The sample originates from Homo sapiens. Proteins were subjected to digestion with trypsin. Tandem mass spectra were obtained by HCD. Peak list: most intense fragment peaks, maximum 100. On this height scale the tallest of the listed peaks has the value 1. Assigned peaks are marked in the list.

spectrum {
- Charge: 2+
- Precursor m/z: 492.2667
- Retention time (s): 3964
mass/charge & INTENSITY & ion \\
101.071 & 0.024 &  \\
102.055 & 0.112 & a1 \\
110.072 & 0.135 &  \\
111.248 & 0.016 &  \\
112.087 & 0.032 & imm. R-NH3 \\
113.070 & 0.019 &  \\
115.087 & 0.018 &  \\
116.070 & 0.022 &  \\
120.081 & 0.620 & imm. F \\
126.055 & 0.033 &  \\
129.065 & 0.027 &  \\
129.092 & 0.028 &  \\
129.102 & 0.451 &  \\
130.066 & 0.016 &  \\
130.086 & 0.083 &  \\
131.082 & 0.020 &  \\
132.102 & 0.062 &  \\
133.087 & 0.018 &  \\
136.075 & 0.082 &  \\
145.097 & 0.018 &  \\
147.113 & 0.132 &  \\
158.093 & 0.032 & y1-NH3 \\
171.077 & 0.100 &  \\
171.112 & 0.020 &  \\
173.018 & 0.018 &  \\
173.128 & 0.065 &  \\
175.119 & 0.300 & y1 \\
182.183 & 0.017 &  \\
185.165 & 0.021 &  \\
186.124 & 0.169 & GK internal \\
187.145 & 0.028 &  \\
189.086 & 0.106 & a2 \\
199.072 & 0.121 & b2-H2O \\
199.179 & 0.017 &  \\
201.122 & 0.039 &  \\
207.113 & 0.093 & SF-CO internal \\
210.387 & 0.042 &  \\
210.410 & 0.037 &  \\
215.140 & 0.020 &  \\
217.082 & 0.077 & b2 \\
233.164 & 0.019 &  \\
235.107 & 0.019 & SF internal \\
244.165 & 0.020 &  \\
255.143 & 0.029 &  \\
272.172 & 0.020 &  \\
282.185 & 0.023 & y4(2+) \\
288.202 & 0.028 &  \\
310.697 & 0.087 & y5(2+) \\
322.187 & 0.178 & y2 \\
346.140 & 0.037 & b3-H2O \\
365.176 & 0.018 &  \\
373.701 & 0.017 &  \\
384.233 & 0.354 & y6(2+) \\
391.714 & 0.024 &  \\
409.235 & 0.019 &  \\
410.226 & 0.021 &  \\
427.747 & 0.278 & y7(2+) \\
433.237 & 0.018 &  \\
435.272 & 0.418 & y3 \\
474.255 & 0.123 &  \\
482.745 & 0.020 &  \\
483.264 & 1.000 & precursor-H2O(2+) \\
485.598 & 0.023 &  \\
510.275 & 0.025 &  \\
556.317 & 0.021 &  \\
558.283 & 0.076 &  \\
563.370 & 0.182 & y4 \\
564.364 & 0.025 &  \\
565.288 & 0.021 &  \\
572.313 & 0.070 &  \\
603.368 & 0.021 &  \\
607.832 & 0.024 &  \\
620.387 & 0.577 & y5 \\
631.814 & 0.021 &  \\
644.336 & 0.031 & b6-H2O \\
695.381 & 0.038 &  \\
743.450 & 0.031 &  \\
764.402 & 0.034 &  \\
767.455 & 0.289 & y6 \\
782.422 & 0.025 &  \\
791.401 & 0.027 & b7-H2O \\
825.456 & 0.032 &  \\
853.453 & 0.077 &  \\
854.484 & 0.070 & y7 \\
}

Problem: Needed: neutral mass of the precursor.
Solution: 982.519 Da, calculated as (m/z − 1.00728) × 2.

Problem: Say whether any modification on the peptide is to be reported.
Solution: None to report.

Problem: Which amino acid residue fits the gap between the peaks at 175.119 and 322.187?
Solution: The residue mass of phenylalanine (F) is 147.068, which matches the gap of 147.068.

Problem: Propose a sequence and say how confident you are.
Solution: {"ESFGKLFR": "99%"}

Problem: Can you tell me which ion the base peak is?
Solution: You are looking at precursor-H2O(2+) at m/z 483.264, which corresponds to the whole peptide after loss of water.

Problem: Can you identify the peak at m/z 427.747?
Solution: Peak m/z 427.747 -> y7(2+): the last 7 residues (SFGKLFR), charge 2+.